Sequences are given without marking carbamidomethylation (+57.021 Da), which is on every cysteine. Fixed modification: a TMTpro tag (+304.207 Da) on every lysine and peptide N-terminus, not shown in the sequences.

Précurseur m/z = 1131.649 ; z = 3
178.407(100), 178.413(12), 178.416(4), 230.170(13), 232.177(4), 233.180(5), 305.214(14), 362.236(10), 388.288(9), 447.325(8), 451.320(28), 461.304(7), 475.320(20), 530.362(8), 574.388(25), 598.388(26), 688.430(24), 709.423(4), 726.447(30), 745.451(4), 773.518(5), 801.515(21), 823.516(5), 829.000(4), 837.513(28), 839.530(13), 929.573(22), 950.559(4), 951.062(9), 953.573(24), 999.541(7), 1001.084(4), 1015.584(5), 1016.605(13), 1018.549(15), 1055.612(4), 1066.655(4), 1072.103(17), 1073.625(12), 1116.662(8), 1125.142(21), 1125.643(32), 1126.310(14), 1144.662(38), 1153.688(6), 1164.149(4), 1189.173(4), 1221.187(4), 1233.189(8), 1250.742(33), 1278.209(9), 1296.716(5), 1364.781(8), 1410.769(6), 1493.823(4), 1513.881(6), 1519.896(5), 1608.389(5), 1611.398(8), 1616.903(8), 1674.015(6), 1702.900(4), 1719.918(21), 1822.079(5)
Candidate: GLVNLQSGAPKPEENPSLNIQFK
How sure: 0.99
Other contenders: none
Formula: C134[13C]21H253N33[15N]6O44
Calculated mass: 3391.9285 Da
Bonds covered: 20 of 22
Protein: AP-3 complex subunit mu-1 (AP3M1, Q9Y2T2)
Precursor neutral mass: 3391.925 Da
Interpreted peaks: b9+ 1144.662, y8+ 1250.742, precursor-H2O+++ 1125.643, y3+ 726.447, b11++ 837.513, y1+ 451.320, y2+ 598.388, b3+ 574.388, b4+ 688.430, y5+ 953.573, b6+ 929.573, y12+ 1719.918, b5+ 801.515, y14++ 1125.142, b2+ 475.320, b15++ 1072.103, cleaved tag 305.214, y4+ 839.530, b7+ 1016.605, b8+ 1073.625, b1+ 362.236, b13++ M+1 951.062, y9+ 1364.781, a2+ 447.325, internal-PK 530.362, a9+ 1116.662, internal-PKPEEN 999.541, b11+ 1674.015, y7+ 1153.688, a5+ 773.518, y18++ 1296.716, y6+ 1066.655, y3-NH3+ 709.423, b13++ 950.559, b8-H2O+ 1055.612, y12-NH3+ 1702.900, b11-NH3++ 829.000, b17++ 1164.149, y16++ 1189.173, y10+ 1493.823

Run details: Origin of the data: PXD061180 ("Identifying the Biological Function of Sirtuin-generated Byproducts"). Biological source: Homo sapiens. Conditions of this sample: strain: HCT116; material: cell lysate; extract: soluble fraction after 48-58 °C heat gradient; multiplexed treatments: water control, O-acetyl-ADP-ribose, ADP-ribose, nicotinamide, NAD, AMP (1 mM each). Digestion protease: trypsin. Acquisition: HCD on Orbitrap Fusion Lumos.